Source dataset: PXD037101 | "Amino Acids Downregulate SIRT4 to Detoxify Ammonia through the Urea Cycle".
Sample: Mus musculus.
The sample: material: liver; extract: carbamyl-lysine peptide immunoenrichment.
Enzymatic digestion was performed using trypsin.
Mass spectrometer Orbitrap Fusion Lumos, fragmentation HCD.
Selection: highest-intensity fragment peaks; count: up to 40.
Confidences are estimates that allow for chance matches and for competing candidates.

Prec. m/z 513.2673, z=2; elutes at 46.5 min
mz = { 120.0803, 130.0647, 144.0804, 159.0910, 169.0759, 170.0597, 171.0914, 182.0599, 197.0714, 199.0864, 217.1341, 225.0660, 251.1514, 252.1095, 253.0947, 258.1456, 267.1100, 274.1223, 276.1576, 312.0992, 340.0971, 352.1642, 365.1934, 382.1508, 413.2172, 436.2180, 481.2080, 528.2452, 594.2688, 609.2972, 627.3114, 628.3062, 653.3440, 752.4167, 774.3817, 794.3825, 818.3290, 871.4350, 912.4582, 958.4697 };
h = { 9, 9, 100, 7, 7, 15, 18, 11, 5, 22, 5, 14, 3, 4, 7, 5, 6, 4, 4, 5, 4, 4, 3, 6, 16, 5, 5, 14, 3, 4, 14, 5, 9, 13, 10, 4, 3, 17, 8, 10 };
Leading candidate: IC(+57.02)VLSFMR, 90%
Calculated monoisotopic mass: 1024.5198 Da
Intensity explained: 10%
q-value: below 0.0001
Precursor neutral mass: 1024.520 Da
Residues the ladder does not order: L4-R8
Fragment ions: 752.4167 = y6, 120.0803 = imm F, 653.3440 = y5, 912.4582 = y7, 274.1223 = b2